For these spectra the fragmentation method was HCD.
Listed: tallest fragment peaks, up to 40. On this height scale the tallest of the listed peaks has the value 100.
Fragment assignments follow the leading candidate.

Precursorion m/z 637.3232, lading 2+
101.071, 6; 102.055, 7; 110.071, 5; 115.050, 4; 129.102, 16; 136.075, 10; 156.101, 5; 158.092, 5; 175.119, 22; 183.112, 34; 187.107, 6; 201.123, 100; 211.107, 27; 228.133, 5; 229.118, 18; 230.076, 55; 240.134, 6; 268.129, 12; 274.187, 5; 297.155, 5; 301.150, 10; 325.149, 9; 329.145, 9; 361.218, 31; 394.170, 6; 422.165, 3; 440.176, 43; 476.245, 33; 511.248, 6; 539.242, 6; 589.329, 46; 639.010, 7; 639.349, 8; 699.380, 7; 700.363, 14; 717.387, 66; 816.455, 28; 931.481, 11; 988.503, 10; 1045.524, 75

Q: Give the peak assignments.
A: 175.119 = y1 +R | 274.187 = y2 +V | 361.218 = y3 +S | 476.245 = y4 +D | 589.329 = y5 +L | 717.387 = y6 +Q | 816.455 = y7 +V | 931.481 = y8 +D | 988.503 = y9 +G | 1045.524 = y10 +G | 229.118 = b2 +EV | 158.092 = y1-NH3 | 699.380 = y6-H2O | 700.363 = y6-NH3 | 211.107 = b2-H2O | 268.129 = b3-H2O | 325.149 = b4-H2O | 440.176 = b5-H2O | 539.242 = b6-H2O | 102.055 = a1 | 201.123 = a2 | 115.050 = internal GG | 187.107 = internal SV | 228.133 = internal VQ | 230.076 = internal GGD | 329.145 = internal VGGD | 101.071 = imm(Q)

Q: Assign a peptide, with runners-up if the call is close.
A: EVGGDVQLDSVR 0.99

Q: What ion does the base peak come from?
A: Ion a2 is the peak at m/z 201.123: the first 2 residues (EV), charge 1+, minus CO.

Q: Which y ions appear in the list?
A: y1, y2, y3, y4, y5, y6, y7, y8, y9 and y10.

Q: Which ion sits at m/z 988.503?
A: The signal at m/z 988.503 corresponds to y9, namely the last 9 residues (GDVQLDSVR), charge 1+.